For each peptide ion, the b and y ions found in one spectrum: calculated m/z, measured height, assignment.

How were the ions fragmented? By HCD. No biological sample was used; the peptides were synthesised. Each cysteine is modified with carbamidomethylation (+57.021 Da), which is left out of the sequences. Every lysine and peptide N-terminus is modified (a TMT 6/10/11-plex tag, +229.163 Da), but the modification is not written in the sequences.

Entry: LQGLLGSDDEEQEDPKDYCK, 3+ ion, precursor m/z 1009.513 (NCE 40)
#1 343.254   28 "b1"
#2 376.276   15 "y1"
#3 471.313   25 "b2"
#4 528.334   31 "b3"
#5 536.306   12 "y2"
#6 586.331   4 "y5²⁺"
#7 634.857   100 "y6²⁺"
#8 641.418   39 "b4"
#9 692.371   3 "y7²⁺"
#10 699.370   33 "y3"
#11 754.502   22 "b5"
#12 756.892   1 "y8²⁺"
#13 811.524   10 "b6"
#14 814.397   13 "y4"
#15 820.921   1 "y9²⁺"
#16 885.443   1 "y10²⁺"
#17 898.556   3 "b7"
#18 949.964   2 "y11²⁺"
#19 1007.477   1 "y12²⁺"
#20 1013.583   11 "b8"
#21 1128.610   14 "b9"
#22 1137.018   1 "y15²⁺"
#23 1164.584   2 "b17²⁺"
#24 1171.655   2 "y5"
#25 1257.652   6 "b10"
#26 1268.707   19 "y6"
#27 1383.734   2 "y7"
#28 1386.695   4 "b11"
#29 1514.754   2 "b12"
#30 1643.796   1 "b13"
#31 1758.823   5 "b14"

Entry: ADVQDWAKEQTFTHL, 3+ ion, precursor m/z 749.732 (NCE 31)
#1 269.161   64 "y2"
#2 370.208   18 "y3"
#3 416.234   18 "b2"
#4 618.325   18 "y5"
#5 643.361   9 "b4"
#6 686.885   18 "b8²⁺"
#7 745.404   36 "y10²⁺"
#8 746.383   9 "y6"
#9 751.406   27 "b9²⁺"
#10 758.388   55 "b5"
#11 815.435   36 "b10²⁺"
#12 865.959   36 "b11²⁺"
#13 866.946   9 "y12²⁺"
#14 916.481   9 "y13²⁺"
#15 939.494   55 "b12²⁺"
#16 990.017   100 "b13²⁺"

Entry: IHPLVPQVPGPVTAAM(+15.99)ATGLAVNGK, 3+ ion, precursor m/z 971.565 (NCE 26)
#1 376.276   6 "y1"
#2 433.297   12 "y2"
#3 480.313   12 "b2"
#4 507.819   19 "b7²⁺"
#5 547.340   31 "y3"
#6 557.353   25 "b8²⁺"
#7 634.390   6 "b10²⁺"
#8 646.409   31 "y4"
#9 690.450   6 "b4"
#10 717.446   44 "y5"
#11 732.450   12 "b12²⁺"
#12 782.974   6 "b13²⁺"
#13 789.518   81 "b5"
#14 818.493   12 "b14²⁺"
#15 823.461   6 "y15²⁺"
#16 830.530   12 "y6"
#17 854.011   25 "b15²⁺"
#18 887.551   38 "y7"
#19 900.498   100 "y17²⁺"
#20 927.529   19 "b16²⁺"
#21 963.048   25 "b17²⁺"
#22 988.599   25 "y8"
#23 1013.571   19 "b18²⁺"
#24 1014.061   12 "y19²⁺"
#25 1014.630   12 "b7"
#26 1042.082   12 "b19²⁺"
#27 1059.636   19 "y9"
#28 1062.588   19 "y20²⁺"
#29 1098.624   19 "b20²⁺"
#30 1113.698   81 "b8"
#31 1134.143   19 "b21²⁺"
#32 1183.677   6 "b22²⁺"
#33 1206.671   12 "y10"
#34 1277.708   12 "y11"
#35 1348.746   6 "y12"
#36 1449.793   6 "y13"
#37 1799.989   6 "y17"

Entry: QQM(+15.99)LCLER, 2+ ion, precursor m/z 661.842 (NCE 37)
#1 175.119   100 "y1"
#2 304.162   5 "y2"
#3 358.229   45 "b1"
#4 417.246   9 "y3"
#5 486.287   32 "b2"
#6 577.276   9 "y4"
#7 633.323   14 "b3"
#8 690.360   18 "y5"
#9 746.407   14 "b4"
#10 906.438   14 "b5"
#11 1019.522   5 "b6"
#12 1148.564   5 "b7"

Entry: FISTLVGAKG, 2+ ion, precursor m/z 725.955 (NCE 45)
#1 377.239   100 "b1"
#2 433.297   23 "y2"
#3 490.323   32 "b2"
#4 504.334   12 "y3"
#5 561.356   36 "y4"
#6 577.355   27 "b3"
#7 678.402   33 "b4"
#8 791.486   17 "b5"
#9 874.556   3 "y7"
#10 890.555   7 "b6"
#11 947.576   6 "b7"
#12 961.588   6 "y8"
#13 1018.613   2 "b8"
#14 1074.672   2 "y9"

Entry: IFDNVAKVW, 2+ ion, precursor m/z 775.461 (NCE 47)
#1 205.097   3 "y1"
#2 304.166   1 "y2"
#3 343.254   83 "b1"
#4 490.323   23 "b2"
#5 605.350   100 "b3"
#6 623.882   3 "b7²⁺"
#7 661.423   10 "y3"
#8 719.393   68 "b4"
#9 732.461   10 "y4"
#10 818.461   23 "b5"
#11 831.529   2 "y5"
#12 889.498   16 "b6"
#13 945.572   2 "y6"
#14 1207.667   1 "y8"